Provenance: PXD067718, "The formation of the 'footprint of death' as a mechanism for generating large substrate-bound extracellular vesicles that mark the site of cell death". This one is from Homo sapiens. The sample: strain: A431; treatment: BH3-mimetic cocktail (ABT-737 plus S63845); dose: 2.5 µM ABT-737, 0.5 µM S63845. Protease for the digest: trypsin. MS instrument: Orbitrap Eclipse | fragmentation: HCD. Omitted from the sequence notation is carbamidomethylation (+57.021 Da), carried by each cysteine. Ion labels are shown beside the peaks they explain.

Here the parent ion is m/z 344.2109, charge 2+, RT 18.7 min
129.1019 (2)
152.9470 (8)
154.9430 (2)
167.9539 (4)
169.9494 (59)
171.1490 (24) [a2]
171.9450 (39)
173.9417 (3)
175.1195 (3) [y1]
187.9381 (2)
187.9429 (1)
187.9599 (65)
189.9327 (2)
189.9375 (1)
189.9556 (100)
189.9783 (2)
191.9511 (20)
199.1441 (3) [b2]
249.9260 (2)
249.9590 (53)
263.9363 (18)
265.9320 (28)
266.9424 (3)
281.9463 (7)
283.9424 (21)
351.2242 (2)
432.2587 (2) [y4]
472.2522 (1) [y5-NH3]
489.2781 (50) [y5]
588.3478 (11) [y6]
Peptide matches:
* VVGGSLR: 0.98
Modifications: none | Elemental formula: C29H54N10O9 | Calculated monoisotopic mass: 686.4075 Da | Mass error: -0.4 ppm | Share of listed intensity explained: 18% | Bonds covered: 4 of 6 | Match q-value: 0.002 | Protein match: Tyrosine-protein phosphatase non-receptor type 1 (PTPN1, P18031) | Species: Homo sapiens | Precursor neutral mass: 686.407 Da